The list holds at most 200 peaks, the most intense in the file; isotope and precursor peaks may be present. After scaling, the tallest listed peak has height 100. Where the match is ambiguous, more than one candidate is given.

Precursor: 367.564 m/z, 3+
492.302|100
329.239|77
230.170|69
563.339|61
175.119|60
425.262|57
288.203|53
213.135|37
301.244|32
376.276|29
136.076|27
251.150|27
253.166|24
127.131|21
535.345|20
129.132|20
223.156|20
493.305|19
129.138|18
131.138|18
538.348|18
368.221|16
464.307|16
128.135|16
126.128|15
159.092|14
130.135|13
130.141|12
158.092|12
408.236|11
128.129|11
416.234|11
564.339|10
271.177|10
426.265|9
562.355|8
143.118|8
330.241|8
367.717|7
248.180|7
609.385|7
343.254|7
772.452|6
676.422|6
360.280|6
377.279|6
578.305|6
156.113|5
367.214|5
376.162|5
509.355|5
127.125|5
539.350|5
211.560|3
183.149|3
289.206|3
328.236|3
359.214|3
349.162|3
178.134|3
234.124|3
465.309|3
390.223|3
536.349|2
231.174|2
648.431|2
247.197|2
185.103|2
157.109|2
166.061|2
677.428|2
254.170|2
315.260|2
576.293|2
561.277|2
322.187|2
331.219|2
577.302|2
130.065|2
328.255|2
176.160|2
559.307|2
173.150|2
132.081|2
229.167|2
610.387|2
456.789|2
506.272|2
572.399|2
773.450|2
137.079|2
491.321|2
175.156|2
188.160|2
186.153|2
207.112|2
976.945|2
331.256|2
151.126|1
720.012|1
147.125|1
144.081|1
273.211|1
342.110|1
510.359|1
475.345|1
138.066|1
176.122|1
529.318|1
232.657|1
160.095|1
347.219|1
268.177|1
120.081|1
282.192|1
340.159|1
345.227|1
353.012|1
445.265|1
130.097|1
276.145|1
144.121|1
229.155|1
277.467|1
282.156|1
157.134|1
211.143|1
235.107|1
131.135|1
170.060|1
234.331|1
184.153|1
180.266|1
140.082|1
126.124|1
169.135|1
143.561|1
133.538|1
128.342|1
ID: [+229.1629]-VYALHLR
How sure: 99%
Close rivals: n/a
Share of listed intensity explained: 77%; Backbone bonds with an ion: 6 of 6; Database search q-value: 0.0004; Organism: Homo sapiens
Labelled peaks:
  175.119 y1
  288.203 y2
  425.262 y3
  213.135 y3^2+
  538.348 y4
  609.385 y5
  772.452 y6
  329.239 b1
  492.302 b2
  563.339 b3
  676.422 b4
  157.109 y1-H2O
  158.092 y1-NH3
  271.177 y2-NH3
  408.236 y3-NH3
  301.244 a1
  464.307 a2
  535.345 a3
  648.431 a4
  207.112 YA-CO internal
  223.156 LH-CO internal
  235.107 YA internal
  251.150 LH internal
  322.187 ALH internal
  136.076 Y immonium
  230.170 cleaved tag
  126.124 reporter
  126.128 reporter
  127.125 reporter
  127.131 reporter
  128.129 reporter
  128.135 reporter
  129.132 reporter
  129.138 reporter
  130.135 reporter
  130.141 reporter
  131.135 reporter
  131.138 reporter
  137.079 Y immonium isotope
  176.122 y1 isotope
  231.174 cleaved tag isotope
  289.206 y2 isotope
  330.241 b1 isotope
  426.265 y3 isotope
  465.309 a2 isotope
  493.305 b2 isotope
  536.349 a3 isotope
  539.350 y4 isotope
  564.339 b3 isotope
  610.387 y5 isotope
  677.428 b4 isotope
  773.450 y6 isotope

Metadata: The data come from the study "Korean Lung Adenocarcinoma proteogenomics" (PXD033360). The biological material was derived from Homo sapiens. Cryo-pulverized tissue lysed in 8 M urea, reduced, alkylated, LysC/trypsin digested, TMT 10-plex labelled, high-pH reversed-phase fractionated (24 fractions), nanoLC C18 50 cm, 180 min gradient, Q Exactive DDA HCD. The sample: material: lung tissue; clinical group: never-smoker lung adenocarcinoma without EGFR or ALK alteration; extract: tryptic peptides, high-pH reversed-phase fraction, global proteome; fraction: 20. Cleavage enzyme: trypsin. Acquisition details: instrument Q Exactive, fragmentation HCD.